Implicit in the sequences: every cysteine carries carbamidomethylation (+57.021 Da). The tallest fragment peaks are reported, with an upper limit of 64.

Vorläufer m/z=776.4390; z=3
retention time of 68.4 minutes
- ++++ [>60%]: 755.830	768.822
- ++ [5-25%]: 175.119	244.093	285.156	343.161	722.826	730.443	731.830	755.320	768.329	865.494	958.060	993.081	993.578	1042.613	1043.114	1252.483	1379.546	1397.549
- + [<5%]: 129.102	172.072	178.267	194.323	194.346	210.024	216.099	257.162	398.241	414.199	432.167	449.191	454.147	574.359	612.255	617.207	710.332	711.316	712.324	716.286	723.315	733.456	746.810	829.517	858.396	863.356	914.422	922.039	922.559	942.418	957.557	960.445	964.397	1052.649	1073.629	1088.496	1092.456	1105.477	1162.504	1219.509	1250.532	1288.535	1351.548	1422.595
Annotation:
mz,ion
574.359,y_5+
730.443,y_7+
829.517,y_8+
1073.629,y_10+
865.494,y_17++
922.039,y_18++
957.557,y_19++
993.081,y_20++
1042.613,y_21++
244.093,b_2+
343.161,b_3+
414.199,b_4+
129.102,y_1-H2O+
216.099,a_2+
993.578,y_20++ isotope
1043.114,y_21++ isotope
Peptide call: NEVAALTAAGKEVMIVGVGEKIK [high]
Molecular formula: C102H179N27O32S
Monoisotopic mass: 2326.2930 Da
Precursor mass error: +0.9 ppm
Bond coverage: 9 of 22
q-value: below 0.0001
Residues the ladder does not order: N1-E2, T7-V13, M14-I15, G17-V18, G19-K23

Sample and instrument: Biological source: Mus musculus. Experimental condition: material: kidney; time: adult; extract: 80S ribosome (monosome) proteins. The proteins were cleaved with trypsin. Fragment spectra were generated by HCD and measured on Orbitrap Fusion Lumos.